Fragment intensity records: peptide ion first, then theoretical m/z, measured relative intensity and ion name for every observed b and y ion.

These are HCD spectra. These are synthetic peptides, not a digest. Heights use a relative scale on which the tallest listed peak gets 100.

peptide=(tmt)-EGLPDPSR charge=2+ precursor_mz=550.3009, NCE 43
741.389 <18.0> (y(7))
529.318 <16.0> (b(3))
416.234 <14.0> (b(2))
359.204 <100.0> (y(3))
262.151 <2.0> (y(2))
175.119 <28.0> (y(1))

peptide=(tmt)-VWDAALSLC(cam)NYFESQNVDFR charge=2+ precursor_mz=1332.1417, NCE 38
1778.780 <2.0> (y(14))
1578.664 <3.0> (y(12))
1418.634 <3.0> (y(11))
1359.693 <2.0> (b(10))
1304.591 <2.0> (y(10))
1245.650 <2.0> (b(9))
1141.527 <5.0> (y(9))
1085.619 <3.0> (b(8))
994.459 <4.0> (y(8))
972.535 <13.0> (b(7))
885.503 <20.0> (b(6))
865.416 <12.0> (y(7))
778.384 <3.0> (y(6))
772.419 <42.0> (b(5))
701.382 <31.0> (b(4))
650.326 <3.0> (y(5))
630.345 <70.0> (b(3))
536.283 <1.0> (y(4))
515.318 <12.0> (b(2))
437.214 <4.0> (y(3))
329.239 <50.0> (b(1))
322.187 <100.0> (y(2))
175.119 <17.0> (y(1))

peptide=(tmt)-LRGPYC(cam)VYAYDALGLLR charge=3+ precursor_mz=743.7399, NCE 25
1154.620 <13.0> (y(10))
1075.592 <3.0> (b(7))
1028.050 <6.0> (b(16)(2+))
991.557 <18.0> (y(9))
971.508 <9.0> (b(15)(2+))
920.520 <22.0> (y(8))
914.966 <16.0> (b(14)(2+))
886.456 <13.0> (b(13)(2+))
829.914 <21.0> (b(12)(2+))
794.395 <100.0> (b(11)(2+))
757.457 <24.0> (y(7))
736.882 <22.0> (b(10)(2+))
655.350 <75.0> (b(9)(2+))
642.430 <66.0> (y(6))
619.831 <68.0> (b(8)(2+))
577.814 <4.0> (y(10)(2+))
571.393 <11.0> (y(5))
538.300 <57.0> (b(7)(2+))
488.765 <21.0> (b(6)(2+))
460.764 <2.0> (y(8)(2+))
458.309 <20.0> (y(4))
408.750 <7.0> (b(5)(2+))
401.287 <3.0> (y(3))
288.203 <4.0> (y(2))
278.692 <4.0> (b(3)(2+))
250.181 <4.0> (b(2)(2+))
175.119 <21.0> (y(1))

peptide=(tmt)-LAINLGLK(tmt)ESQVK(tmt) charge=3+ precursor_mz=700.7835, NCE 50
924.608 <5.0> (b(7))
819.477 <8.0> (y(5))
811.524 <19.0> (b(6))
787.488 <1.0> (y(10)(2+))
754.502 <10.0> (b(5))
705.958 <1.0> (b(9)(2+))
690.435 <12.0> (y(4))
641.418 <47.0> (b(4))
603.403 <5.0> (y(3))
527.375 <34.0> (b(3))
475.344 <16.0> (y(2))
414.291 <100.0> (b(2))
376.276 <35.0> (y(1))
343.254 <98.0> (b(1))

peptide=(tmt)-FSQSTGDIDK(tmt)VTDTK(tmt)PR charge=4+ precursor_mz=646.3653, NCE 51
1180.568 <7.0> (b(9))
1065.541 <1.0> (b(8))
1045.620 <5.0> (y(7))
952.457 <25.0> (b(7))
946.552 <11.0> (y(6))
845.504 <5.0> (y(5))
837.430 <4.0> (b(6))
780.409 <3.0> (b(5))
730.477 <51.0> (y(4))
701.943 <4.0> (y(8)(2+))
679.361 <18.0> (b(4))
635.367 <2.0> (y(13)(3+))
629.430 <6.0> (y(3))
592.329 <47.0> (b(3))
523.314 <1.0> (y(7)(2+))
473.780 <1.0> (y(6)(2+))
468.298 <2.0> (y(8)(3+))
464.271 <83.0> (b(2))
423.256 <2.0> (y(5)(2+))
377.239 <100.0> (b(1))
365.742 <49.0> (y(4)(2+))
315.218 <2.0> (y(3)(2+))
272.172 <71.0> (y(2))
175.119 <65.0> (y(1))

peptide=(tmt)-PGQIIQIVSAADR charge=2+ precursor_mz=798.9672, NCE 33
1422.815 <30.3> (b(12))
1270.711 <9.1> (y(12))
1236.751 <6.1> (b(10))
1165.714 <6.1> (b(9))
1085.631 <18.2> (y(10))
1078.682 <18.2> (b(8))
979.614 <24.2> (b(7))
972.547 <24.2> (y(9))
866.530 <39.4> (b(6))
859.463 <21.2> (y(8))
738.471 <33.3> (b(5))
731.405 <9.1> (y(7))
625.387 <33.3> (b(4))
618.321 <12.1> (y(6))
519.252 <9.1> (y(5))
512.303 <30.3> (b(3))
432.220 <6.1> (y(4))
384.244 <12.1> (b(2))
290.146 <6.1> (y(2))
175.119 <100.0> (y(1))

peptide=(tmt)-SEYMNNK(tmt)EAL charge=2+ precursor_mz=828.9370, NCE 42
1340.672 <4.0> (y(9))
1211.629 <5.0> (y(8))
1048.566 <10.0> (y(7))
968.435 <23.0> (b(6))
917.525 <11.0> (y(6))
854.392 <28.0> (b(5))
803.482 <14.0> (y(5))
763.390 <4.0> (b(9)(2+))
740.349 <33.0> (b(4))
727.871 <20.0> (b(8)(2+))
689.440 <17.0> (y(4))
663.350 <10.0> (b(7)(2+))
609.308 <63.0> (b(3))
446.245 <100.0> (b(2))
317.202 <45.0> (b(1))

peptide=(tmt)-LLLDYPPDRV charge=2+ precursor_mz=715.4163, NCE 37
1156.645 <5.0> (b(8))
1087.578 <9.0> (y(9))
974.494 <5.0> (y(8))
861.410 <5.0> (y(7))
847.513 <22.0> (b(5))
746.383 <78.0> (y(6))
684.449 <100.0> (b(4))
656.877 <4.0> (b(9)(2+))
583.320 <15.0> (y(5))
569.422 <12.0> (b(3))
486.267 <2.0> (y(4))
456.338 <25.0> (b(2))
343.254 <33.0> (b(1))
274.187 <29.0> (y(2))